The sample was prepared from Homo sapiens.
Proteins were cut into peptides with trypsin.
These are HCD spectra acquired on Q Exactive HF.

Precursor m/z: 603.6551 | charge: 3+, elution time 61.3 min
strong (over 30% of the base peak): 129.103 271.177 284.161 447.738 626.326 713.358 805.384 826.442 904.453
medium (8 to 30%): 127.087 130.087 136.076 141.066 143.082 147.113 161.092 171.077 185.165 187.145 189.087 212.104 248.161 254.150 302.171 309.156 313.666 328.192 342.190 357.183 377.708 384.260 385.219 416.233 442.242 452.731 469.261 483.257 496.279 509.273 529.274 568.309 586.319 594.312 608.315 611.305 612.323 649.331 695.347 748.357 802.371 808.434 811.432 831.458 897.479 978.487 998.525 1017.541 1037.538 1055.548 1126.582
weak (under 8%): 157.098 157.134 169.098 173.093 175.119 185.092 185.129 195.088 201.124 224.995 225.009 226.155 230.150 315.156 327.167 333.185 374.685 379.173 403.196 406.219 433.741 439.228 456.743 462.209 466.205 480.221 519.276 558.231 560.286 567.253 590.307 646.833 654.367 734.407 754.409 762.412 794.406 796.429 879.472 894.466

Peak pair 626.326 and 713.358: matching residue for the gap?
Measured gap 87.032 versus residue mass 87.032: a match to serine (S).

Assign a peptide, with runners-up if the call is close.
[+43.0058]-VKLDSPAGTALSPSGHTK
Confidence: 0.85
Competing matches: none of these, probability 0.15

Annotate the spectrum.
y1 147.113, y2 248.161, y3 385.219, y4 442.242, y5 529.274, y6 626.326, y6++ 313.666, y7 713.358, y7++ 357.183, y8 826.442, y9 897.479, y10 998.525, y11 1055.548, y12 1126.582, y13++ 612.323, b1 143.082, b2 271.177, b3 384.260, b5 586.319, b6++ 342.190, b7 754.409, b7++ 377.708, b8 811.432, b8++ 406.219, b9++ 456.743, y1-H2O 129.103, y1-NH3 130.087, y2-H2O 230.150, y6-H2O 608.315, y7-H2O 695.347, y8-H2O 808.434, y9-H2O 879.472, y11-H2O 1037.538, y11-H2O++ 519.276, y14-H2O++ 646.833, b2-NH3 254.150, b2-H2O++ 127.087, b5-H2O 568.309, b6-H2O++ 333.185, b8-NH3 794.406, b9-H2O 894.466, b9-H2O++ 447.738, b10-H2O++ 483.257, int(SP-CO) 157.098, int(AL-CO) 157.134, int(PA) 169.098, int(TA) 173.093, int(SP) 185.092, int(AL) 185.129, int(GH) 195.088, int(LS) 201.124, int(PAGT) 327.167, int(PSGH) 379.173, int(PSGHT) 480.221

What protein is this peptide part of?
Pyrroline-5-carboxylate reductase 1, mitochondrial (PYCR1, P32322), residues 290 to 307.

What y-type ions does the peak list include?
y1, y2, y3, y4, y5, y6, y7, y8, y9, y10, y11, y12 and y13.

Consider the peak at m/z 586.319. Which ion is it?
Identity of m/z 586.319: b5 - the first 5 residues (VKLDS), charge 1+.

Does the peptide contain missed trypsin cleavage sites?
1; cleavage was missed after K2.